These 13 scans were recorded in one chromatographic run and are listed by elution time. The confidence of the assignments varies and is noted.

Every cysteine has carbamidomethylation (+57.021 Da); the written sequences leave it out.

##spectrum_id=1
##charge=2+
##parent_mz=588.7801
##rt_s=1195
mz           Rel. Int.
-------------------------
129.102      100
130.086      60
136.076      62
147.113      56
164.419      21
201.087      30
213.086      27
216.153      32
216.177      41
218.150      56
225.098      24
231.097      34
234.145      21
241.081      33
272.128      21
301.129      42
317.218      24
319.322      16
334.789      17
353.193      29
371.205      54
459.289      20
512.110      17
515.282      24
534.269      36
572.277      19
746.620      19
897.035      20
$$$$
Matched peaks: nothing assigned
Best match: no peptide assigned

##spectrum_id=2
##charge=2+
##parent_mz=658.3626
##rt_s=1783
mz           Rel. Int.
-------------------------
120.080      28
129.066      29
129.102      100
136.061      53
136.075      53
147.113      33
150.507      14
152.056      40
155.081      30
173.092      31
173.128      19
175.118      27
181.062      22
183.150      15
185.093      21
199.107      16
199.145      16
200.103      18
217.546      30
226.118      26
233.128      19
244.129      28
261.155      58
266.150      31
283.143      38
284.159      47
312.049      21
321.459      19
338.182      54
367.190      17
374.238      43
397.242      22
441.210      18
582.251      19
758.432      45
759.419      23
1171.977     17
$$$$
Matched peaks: nothing assigned
Best match: not identified

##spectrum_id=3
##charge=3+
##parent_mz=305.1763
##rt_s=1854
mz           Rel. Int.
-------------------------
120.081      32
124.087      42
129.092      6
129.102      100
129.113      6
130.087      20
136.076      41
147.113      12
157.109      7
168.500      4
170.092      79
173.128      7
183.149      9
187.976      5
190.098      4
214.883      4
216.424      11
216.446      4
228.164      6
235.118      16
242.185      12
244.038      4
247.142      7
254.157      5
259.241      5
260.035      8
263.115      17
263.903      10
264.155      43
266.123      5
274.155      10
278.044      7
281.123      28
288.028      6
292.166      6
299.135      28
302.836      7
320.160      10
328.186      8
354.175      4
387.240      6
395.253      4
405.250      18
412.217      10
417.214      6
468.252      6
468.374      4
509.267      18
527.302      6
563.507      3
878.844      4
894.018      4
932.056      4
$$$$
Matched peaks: nothing assigned
Best match: none found

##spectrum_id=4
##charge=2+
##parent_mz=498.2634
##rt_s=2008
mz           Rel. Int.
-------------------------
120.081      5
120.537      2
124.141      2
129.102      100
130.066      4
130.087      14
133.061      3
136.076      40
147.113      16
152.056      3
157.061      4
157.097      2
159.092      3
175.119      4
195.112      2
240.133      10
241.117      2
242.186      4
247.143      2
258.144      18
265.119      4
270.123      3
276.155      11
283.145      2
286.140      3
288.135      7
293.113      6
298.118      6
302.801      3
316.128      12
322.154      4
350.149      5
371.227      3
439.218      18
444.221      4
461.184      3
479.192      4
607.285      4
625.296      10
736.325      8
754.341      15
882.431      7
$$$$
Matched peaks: 147.113 = y1+ | 276.155 = y2+ | 439.218 = y3+ | 625.296 = y4+ | 754.341 = y5+ | 882.431 = y6+ | 242.186 = b2+ | 371.227 = b3+ | 129.102 = y1-H2O+ | 130.087 = y1-NH3+ | 258.144 = y2-H2O+ | 607.285 = y4-H2O+ | 736.325 = y5-H2O+ | 265.119 = int(YE-CO) | 288.135 = int(EW-CO) | 293.113 = int(YE) | 298.118 = int(EW-H2O) | 316.128 = int(EW) | 322.154 = int(WY-CO) | 350.149 = int(WY) | 444.221 = int(KEW) | 461.184 = int(EWY-H2O) | 479.192 = int(EWY) | 136.076 = imm Y | 159.092 = imm W
Best match: IKEWYEK [0.98]
Mods: none | Theoretical neutral mass: 994.5124 Da | Protein's organism: Homo sapiens

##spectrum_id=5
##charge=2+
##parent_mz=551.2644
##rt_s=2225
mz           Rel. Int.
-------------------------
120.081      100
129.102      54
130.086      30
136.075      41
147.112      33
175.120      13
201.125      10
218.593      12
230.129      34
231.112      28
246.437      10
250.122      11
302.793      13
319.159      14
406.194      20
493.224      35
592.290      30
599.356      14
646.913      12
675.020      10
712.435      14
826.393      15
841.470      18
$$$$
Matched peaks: 147.112 = y1+ | 319.159 = y3+ | 406.194 = y4+ | 493.224 = y5+ | 592.290 = y6+ | 826.393 = y8+ | 129.102 = y1-H2O+ | 130.086 = y1-NH3+ | 120.081 = imm F
Best match: QFSFVSSGDK [0.99]
Mods: none | Theoretical neutral mass: 1100.5138 Da | Protein's organism: Planoprotostelium fungivorum

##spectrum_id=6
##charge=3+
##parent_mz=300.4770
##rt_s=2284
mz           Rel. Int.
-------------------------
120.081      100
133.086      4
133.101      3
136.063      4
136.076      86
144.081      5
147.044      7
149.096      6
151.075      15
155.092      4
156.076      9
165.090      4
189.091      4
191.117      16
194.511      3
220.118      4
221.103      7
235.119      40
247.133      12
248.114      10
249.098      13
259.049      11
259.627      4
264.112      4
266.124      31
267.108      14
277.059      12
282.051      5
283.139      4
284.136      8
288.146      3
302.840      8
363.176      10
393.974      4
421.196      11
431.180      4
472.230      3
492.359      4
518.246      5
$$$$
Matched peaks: nothing assigned
Best match: no peptide assigned

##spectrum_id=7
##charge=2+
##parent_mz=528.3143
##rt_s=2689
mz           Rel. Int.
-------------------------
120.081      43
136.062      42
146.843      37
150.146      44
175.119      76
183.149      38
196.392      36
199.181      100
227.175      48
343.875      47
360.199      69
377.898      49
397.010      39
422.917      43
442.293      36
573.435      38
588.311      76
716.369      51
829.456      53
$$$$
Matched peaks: 175.119 = y1+ | 588.311 = y5+ | 716.369 = y6+ | 829.456 = y7+ | 227.175 = b2+ | 199.181 = a2+
Best match: IILQQPSTR [0.90]
Mods: none | Theoretical neutral mass: 1054.6135 Da

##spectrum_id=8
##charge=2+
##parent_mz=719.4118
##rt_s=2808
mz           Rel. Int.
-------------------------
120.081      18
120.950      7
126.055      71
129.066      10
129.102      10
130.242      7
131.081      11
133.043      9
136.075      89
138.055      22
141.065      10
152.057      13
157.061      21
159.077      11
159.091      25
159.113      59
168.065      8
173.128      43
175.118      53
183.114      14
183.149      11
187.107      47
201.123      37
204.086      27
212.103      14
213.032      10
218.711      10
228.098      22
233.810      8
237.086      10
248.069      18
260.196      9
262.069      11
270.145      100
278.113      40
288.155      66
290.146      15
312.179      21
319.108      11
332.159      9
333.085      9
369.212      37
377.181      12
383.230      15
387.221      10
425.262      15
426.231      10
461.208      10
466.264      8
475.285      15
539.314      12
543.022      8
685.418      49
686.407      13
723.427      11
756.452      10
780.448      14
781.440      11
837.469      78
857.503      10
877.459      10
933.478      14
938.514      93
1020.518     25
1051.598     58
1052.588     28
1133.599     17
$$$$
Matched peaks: nothing assigned
Best match: unidentified

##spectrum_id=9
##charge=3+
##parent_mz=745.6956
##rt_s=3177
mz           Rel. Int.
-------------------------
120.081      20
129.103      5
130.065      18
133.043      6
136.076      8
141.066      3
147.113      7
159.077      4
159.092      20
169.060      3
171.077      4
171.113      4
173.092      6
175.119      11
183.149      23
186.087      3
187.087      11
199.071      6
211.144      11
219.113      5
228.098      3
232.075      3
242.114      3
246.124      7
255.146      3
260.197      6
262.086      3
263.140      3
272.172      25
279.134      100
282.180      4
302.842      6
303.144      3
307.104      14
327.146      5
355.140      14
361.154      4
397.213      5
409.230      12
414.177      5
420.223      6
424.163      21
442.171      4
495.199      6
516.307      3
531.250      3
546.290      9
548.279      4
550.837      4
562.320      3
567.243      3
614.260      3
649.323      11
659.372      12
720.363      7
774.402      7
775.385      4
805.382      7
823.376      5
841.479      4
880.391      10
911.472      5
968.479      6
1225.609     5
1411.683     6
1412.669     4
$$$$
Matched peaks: nothing assigned
Best match: none found
Some peaks fit a peptide that may have been co-isolated: DGFGASGSCEVDAVCATQSGTR, charge 3, m/z 744.65; its peaks: 175.119 = y1+ | 420.223 = y4+ | 548.279 = y5+ | 649.323 = y6+ | 720.363 = y7+ | 880.391 = y8+

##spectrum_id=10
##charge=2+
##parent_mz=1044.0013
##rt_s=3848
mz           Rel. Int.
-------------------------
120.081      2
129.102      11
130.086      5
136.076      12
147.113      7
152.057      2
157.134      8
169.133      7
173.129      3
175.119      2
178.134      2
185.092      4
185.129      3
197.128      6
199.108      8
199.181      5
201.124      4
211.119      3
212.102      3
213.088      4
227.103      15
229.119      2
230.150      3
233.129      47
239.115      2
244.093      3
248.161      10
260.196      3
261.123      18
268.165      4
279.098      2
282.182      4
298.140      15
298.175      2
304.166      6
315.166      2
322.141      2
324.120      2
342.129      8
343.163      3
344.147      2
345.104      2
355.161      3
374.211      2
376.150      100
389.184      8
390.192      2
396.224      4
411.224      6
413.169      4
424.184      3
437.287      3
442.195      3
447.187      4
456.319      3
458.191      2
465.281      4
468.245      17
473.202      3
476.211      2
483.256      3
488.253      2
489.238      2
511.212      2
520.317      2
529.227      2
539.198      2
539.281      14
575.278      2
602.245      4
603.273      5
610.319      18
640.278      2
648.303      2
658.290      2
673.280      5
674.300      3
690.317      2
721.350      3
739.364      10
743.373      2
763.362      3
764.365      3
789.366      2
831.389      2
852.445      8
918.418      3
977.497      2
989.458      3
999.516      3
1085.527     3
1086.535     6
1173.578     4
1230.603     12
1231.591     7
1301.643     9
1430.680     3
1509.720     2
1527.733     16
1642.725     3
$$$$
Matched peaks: nothing assigned
Best match: not identified

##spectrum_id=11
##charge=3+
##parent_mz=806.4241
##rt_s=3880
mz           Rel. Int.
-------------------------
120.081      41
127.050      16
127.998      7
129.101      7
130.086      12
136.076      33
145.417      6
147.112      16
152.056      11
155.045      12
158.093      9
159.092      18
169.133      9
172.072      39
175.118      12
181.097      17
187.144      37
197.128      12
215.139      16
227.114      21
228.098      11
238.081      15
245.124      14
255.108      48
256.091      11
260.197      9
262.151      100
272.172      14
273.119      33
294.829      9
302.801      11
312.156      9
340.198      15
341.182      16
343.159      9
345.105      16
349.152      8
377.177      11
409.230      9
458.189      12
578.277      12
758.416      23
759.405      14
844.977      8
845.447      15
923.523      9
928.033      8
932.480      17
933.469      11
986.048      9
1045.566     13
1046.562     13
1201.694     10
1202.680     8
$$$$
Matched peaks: nothing assigned
Best match: no confident match

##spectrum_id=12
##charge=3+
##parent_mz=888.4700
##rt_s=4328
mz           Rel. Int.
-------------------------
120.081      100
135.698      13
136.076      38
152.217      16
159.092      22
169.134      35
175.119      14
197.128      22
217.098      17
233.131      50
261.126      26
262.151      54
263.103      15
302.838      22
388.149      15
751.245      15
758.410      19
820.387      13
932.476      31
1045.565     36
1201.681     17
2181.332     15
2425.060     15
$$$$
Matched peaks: nothing assigned
Best match: not identified

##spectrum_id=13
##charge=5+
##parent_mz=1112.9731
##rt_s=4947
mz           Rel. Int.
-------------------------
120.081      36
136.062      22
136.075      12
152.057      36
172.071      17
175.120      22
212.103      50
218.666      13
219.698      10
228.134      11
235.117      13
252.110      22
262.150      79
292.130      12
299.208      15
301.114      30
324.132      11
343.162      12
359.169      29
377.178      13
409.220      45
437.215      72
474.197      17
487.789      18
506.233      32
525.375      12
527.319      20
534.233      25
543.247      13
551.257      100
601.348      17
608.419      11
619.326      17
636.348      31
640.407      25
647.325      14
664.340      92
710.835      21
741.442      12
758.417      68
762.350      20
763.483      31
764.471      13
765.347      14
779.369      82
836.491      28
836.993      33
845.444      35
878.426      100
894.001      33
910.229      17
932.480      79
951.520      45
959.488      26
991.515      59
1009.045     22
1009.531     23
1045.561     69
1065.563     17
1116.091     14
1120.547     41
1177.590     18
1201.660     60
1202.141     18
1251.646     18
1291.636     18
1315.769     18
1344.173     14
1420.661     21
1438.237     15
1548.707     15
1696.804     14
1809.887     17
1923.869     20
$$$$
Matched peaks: nothing assigned
Best match: none found

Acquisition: The study covers Lodderomyces parapsilosis and Planoprotostelium fungivorum. Protease: trypsin. Instrument = Q Exactive HF.